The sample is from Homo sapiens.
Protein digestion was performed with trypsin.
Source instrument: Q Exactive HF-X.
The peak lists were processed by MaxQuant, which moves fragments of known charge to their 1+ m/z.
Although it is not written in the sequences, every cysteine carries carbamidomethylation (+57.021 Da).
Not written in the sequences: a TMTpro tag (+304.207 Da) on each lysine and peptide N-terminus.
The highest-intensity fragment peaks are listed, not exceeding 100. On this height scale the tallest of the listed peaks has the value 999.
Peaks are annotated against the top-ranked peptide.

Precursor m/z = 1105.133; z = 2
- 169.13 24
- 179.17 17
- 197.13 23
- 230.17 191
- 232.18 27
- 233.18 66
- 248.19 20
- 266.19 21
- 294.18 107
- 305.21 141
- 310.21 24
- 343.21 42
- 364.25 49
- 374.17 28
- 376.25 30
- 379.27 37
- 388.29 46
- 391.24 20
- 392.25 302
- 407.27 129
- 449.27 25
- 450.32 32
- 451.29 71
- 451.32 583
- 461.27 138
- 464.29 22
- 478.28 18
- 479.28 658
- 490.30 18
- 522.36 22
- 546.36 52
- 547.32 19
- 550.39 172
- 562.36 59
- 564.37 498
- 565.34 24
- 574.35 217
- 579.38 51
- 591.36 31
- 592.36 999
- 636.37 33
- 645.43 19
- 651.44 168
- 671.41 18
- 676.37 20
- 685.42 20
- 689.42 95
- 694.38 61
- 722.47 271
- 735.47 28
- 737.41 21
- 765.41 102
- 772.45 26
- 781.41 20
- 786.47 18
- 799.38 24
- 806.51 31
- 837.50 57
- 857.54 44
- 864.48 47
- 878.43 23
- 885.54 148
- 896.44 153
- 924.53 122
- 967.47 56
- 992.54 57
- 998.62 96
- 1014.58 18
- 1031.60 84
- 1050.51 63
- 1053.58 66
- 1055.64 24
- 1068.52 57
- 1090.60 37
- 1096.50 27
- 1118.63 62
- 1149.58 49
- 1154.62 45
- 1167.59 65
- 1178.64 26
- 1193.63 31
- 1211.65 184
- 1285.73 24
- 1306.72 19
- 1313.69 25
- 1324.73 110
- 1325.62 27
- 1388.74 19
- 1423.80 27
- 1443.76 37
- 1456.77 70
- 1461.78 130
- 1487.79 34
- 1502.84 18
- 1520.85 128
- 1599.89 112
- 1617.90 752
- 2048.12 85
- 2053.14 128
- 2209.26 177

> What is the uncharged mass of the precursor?
The expression (m/z − 1.00728) × 2 evaluates to 2208.251 Da.

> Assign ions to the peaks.
169.13: int. PV-CO
197.13: int. PV
294.18: int. PPV
305.21: tag ion
364.25: a(1)
392.25: b(1)
407.27: int. LPPV
451.29: a(2)
451.32: y(1)
461.27: b(2)-H2O
464.29: int. PPVLG
479.28: b(2)
550.39: y(2)
564.37: a(3)
565.34: int. PPVLGT
574.35: b(3)-H2O
592.36: b(3)
651.44: y(3)
671.41: b(4)-H2O
689.42: b(4)
722.47: y(4)
786.47: b(5)
837.50: y(5)
857.54: a(6)
885.54: b(6)
924.53: y(6)
998.62: b(7)
1053.58: y(7)
1055.64: b(8)
1154.62: y(8)
1193.63: y(9)-H2O
1211.65: y(9)
1285.73: b(10)
1306.72: y(10)-H2O
1324.73: y(10)
1423.80: y(11)
1487.79: b(12)
1502.84: y(12)-H2O
1520.85: y(12)
1599.89: y(13)-H2O
1617.90: y(13)
2209.26: parent

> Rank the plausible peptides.
SSLPPVLGTESDATVK
Assignment confidence: 0.99
Next best: nothing close

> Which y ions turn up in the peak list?
y1, y2, y3, y4, y5, y6, y7, y8, y9, y10, y11, y12 and y13.

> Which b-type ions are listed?
b1, b2, b3, b4, b5, b6, b7, b8, b10 and b12.

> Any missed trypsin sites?
No missed sites.